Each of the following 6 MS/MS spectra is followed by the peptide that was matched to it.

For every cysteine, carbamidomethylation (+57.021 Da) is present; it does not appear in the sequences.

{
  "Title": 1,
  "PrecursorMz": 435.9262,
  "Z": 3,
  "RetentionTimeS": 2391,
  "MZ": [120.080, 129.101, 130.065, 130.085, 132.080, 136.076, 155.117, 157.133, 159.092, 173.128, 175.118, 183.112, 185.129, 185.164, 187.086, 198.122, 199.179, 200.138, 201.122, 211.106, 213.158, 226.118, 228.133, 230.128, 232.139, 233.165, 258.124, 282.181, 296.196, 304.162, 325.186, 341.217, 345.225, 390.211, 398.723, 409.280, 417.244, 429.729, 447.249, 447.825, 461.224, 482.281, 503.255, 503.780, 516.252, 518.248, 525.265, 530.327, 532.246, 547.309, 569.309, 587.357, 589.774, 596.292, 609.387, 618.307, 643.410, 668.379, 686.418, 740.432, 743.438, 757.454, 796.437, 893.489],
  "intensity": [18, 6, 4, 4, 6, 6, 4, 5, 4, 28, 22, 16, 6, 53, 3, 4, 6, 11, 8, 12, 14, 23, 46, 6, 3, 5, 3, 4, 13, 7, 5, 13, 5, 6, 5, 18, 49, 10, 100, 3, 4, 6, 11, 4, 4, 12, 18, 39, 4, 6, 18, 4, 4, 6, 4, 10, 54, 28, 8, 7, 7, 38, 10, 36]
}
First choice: VLSLPQVSHLGR (0.99)
Mods: none | Backbone bonds with an ion: 9 of 11 | Species: Caenorhabditis elegans
What each peak is: 175.118 -> y1; 185.164 -> a2; 213.158 -> b2; 232.139 -> y2; 282.181 -> b3-H2O; 325.186 -> int(PQV); 345.225 -> y3; 390.211 -> y7-NH3 2+; 398.723 -> y7 2+; 447.249 -> y8 2+; 482.281 -> y4; 547.309 -> y10 2+; 569.309 -> y5; 668.379 -> y6; 796.437 -> y7; 893.489 -> y8

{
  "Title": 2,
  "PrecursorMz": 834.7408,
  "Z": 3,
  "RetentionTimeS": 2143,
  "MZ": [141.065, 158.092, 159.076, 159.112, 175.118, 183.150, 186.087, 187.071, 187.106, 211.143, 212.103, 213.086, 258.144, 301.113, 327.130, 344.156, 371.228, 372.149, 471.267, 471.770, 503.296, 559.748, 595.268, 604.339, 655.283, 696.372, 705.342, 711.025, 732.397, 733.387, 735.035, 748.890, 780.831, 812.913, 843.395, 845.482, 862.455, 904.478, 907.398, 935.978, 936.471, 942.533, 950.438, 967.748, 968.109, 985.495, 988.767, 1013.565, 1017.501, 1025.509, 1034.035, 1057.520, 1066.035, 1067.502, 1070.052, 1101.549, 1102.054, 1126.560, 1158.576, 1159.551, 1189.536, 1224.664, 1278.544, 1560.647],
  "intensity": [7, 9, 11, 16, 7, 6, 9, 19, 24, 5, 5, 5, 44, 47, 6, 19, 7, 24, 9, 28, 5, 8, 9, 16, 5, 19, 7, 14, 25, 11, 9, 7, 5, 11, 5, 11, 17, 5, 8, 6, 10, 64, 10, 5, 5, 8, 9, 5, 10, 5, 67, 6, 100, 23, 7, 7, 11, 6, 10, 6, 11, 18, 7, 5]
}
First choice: GENAPYM[+15.9949]VERDPNAPIQTLTNR (0.99)
Mods: oxidation on M7 | Backbone bonds with an ion: 15 of 21 | Species: Caenorhabditis elegans
What each peak is: 158.092 -> y1-NH3; 159.076 -> a2; 175.118 -> y1; 183.150 -> int(PI-CO); 186.087 -> int(NA); 187.071 -> b2; 211.143 -> int(PI); 212.103 -> int(PN); 213.086 -> int(DP); 301.113 -> b3; 327.130 -> int(DPN); 344.156 -> a4; 372.149 -> b4; 471.770 -> y8 2+; 503.296 -> y4; 604.339 -> y5; 732.397 -> y6; 780.831 -> b14 2+; 812.913 -> y14 2+; 845.482 -> y7; 862.455 -> y15 2+; 935.978 -> y16 2+; 942.533 -> y8; 1013.565 -> y9; 1017.501 -> y17 2+; 1034.035 -> y18-CH4SO 2+; 1057.520 -> y18-NH3 2+; 1066.035 -> y18 2+; 1101.549 -> y19 2+; 1102.054 -> y19 2+ 13C; 1158.576 -> y20 2+; 1224.664 -> y11; 1278.544 -> b11; 1560.647 -> b14

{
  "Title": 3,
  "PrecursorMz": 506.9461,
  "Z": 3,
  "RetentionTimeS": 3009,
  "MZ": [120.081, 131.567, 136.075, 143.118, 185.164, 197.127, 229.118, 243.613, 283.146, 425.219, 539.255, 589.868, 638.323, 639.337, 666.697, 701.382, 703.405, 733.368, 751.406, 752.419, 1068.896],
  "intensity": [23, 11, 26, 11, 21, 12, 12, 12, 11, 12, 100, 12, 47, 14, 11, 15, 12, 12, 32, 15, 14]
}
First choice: LNQALVELVNYSR (0.90)
Mods: none | Backbone bonds with an ion: 4 of 12 | Species: Caenorhabditis elegans
What each peak is: 136.075 -> Y immonium; 229.118 -> int(VE); 425.219 -> y3; 539.255 -> y4; 638.323 -> y5; 751.406 -> y6

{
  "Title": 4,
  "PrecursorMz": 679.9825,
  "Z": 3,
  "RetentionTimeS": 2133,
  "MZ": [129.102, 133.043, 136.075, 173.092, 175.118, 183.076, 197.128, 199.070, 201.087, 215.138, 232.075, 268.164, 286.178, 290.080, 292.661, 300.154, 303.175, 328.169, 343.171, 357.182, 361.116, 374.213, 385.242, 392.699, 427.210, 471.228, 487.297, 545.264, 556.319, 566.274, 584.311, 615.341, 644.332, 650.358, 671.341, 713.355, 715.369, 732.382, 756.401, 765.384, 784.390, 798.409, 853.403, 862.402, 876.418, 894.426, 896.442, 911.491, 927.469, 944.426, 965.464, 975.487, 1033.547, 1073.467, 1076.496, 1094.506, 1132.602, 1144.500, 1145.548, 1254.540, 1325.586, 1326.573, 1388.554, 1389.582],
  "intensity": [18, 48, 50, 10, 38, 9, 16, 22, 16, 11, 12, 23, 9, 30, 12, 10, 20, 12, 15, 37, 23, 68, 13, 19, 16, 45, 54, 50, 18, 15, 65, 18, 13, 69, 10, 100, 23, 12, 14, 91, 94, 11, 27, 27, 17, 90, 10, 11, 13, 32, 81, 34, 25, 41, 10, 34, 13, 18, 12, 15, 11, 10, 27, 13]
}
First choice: RADQIEACEAEDYLAQR (0.99)
Mods: only the fixed ones | Backbone bonds with an ion: 14 of 16 | Species: Caenorhabditis elegans
What each peak is: 133.043 -> C(cam) immonium; 136.075 -> Y immonium; 173.092 -> int(EA-CO); 175.118 -> y1; 183.076 -> int(EA-H2O); 201.087 -> int(EA); 232.075 -> int(AC); 290.080 -> int(CE); 292.661 -> b5 2+; 303.175 -> y2; 343.171 -> b3; 357.182 -> b6 2+; 361.116 -> int(EAC); 374.213 -> y3; 392.699 -> b7 2+; 471.228 -> b4; 487.297 -> y4; 556.319 -> a5; 584.311 -> b5; 650.358 -> y5; 713.355 -> b6; 756.401 -> a7; 765.384 -> y6; 784.390 -> b7; 876.418 -> y7-H2O; 894.426 -> y7; 944.426 -> b8; 965.464 -> y8; 1073.467 -> b9; 1076.496 -> y9-H2O; 1094.506 -> y9; 1144.500 -> b10; 1254.540 -> y10

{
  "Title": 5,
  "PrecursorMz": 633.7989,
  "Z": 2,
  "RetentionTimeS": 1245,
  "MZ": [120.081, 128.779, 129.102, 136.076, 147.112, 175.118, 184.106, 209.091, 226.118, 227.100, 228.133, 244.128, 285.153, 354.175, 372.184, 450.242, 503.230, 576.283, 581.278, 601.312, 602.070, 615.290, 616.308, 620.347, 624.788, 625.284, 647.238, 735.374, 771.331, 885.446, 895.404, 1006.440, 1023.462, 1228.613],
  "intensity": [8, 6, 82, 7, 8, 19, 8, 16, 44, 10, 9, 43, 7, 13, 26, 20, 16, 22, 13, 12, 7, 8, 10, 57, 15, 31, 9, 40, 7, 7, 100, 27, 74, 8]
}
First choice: DKQCDGIQFR (0.99)
Mods: only the fixed ones | Backbone bonds with an ion: 7 of 9 | Species: Caenorhabditis elegans
What each peak is: 120.081 -> F immonium; 175.118 -> y1; 226.118 -> b2-H2O; 227.100 -> b2-NH3; 244.128 -> b2; 354.175 -> b3-H2O; 372.184 -> b3; 450.242 -> y3; 503.230 -> y8-H2O 2+; 576.283 -> y9 2+; 620.347 -> y5; 624.788 -> p-H2O 2+; 625.284 -> p-NH3 2+; 647.238 -> b5; 735.374 -> y6; 895.404 -> y7; 1006.440 -> y8-NH3; 1023.462 -> y8

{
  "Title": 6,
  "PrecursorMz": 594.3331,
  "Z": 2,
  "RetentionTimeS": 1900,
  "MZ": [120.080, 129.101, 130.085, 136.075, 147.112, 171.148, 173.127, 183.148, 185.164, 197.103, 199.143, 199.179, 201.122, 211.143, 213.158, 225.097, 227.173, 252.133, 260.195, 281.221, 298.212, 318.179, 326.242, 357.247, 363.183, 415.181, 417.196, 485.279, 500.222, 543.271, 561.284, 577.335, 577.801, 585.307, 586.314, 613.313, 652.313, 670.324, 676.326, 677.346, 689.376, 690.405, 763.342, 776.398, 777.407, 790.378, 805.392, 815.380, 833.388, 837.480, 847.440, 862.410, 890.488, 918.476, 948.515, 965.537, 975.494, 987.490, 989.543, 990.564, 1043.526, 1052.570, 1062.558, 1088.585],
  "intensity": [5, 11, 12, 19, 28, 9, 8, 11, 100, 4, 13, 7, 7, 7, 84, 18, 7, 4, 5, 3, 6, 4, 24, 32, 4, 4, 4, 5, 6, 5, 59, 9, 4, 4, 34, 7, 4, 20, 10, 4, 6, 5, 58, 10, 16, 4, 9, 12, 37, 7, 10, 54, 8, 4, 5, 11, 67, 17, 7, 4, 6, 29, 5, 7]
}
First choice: VLLVSDPTTDK (0.90)
Mods: none | Backbone bonds with an ion: 7 of 10
What each peak is: 129.101 -> y1-H2O; 130.085 -> y1-NH3; 147.112 -> y1; 185.164 -> a2; 199.179 -> int(LL-CO); 213.158 -> b2; 227.173 -> int(LL); 326.242 -> b3; 363.183 -> y3; 415.181 -> int(DPTT); 543.271 -> y5-H2O; 561.284 -> y5; 763.342 -> y7; 862.410 -> y8; 975.494 -> y9; 1088.585 -> y10

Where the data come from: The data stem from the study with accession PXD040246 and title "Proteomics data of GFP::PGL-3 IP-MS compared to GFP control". The specimen is from Caenorhabditis elegans. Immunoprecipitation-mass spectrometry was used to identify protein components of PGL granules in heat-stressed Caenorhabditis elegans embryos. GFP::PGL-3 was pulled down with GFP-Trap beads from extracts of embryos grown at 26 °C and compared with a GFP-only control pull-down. Conditions of this sample: material: embryos; treatment: heat stress (26 °C); extract: GFP-Trap immunoprecipitation. Digestion protease: trypsin. The peptide ions were fragmented by HCD; the mass spectrometer was Orbitrap Exploris 480.